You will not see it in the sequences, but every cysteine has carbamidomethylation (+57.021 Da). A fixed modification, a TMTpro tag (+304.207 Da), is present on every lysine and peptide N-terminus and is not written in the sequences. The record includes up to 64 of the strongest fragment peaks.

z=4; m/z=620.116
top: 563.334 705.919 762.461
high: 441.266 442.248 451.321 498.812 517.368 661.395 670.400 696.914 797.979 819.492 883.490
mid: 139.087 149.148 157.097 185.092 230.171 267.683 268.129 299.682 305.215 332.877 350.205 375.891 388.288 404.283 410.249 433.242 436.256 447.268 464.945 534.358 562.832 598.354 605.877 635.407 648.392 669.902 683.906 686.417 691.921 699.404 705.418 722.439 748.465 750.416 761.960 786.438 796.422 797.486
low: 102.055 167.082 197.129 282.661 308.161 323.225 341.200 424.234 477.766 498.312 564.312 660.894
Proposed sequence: MQKEITALAPSTM(ox)K - 99%
PTMs: oxidation on M13
Molecular formula: C90[13C]21H192N20[15N]6O31S2
Theoretical neutral mass: 2476.4215 Da
Matched intensity: 74%
Cleavages seen: 12 of 13
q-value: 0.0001
Neutral mass: 2476.435 Da
Order not fixed by the main ion series: I5-T6
Annotation:
102.055	E immonium
157.097	internal-PS-CO
167.082	internal-PS-H2O
185.092	internal-PS
267.683	y2-CH4SO²⁺
299.682	y2²⁺
305.215	intact tag
341.200	y3-H2O²⁺
350.205	y3²⁺
410.249	y5-CH4SO²⁺
433.242	y5-H2O²⁺
436.256	b1
442.248	y5²⁺
451.321	y1
477.766	y6²⁺
498.812	b3²⁺
534.358	y2-CH4SO
563.334	b4²⁺
564.312	b2
598.354	y2
635.407	y3-CH4SO
661.395	b6-H2O²⁺
670.400	b6²⁺
696.914	b7-H2O²⁺
699.404	y3
705.919	b7²⁺
722.439	y4-CH4SO
762.461	b8²⁺
786.438	y4
797.979	b9²⁺
819.492	y5-CH4SO
883.490	y5

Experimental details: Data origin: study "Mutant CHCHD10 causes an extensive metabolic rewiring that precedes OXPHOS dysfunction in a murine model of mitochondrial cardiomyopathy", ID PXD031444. The sample analysed here came from Mus musculus. Sample conditions: material: heart. The protease used was trypsin. Acquisition details: instrument Orbitrap Fusion Lumos, fragmentation HCD.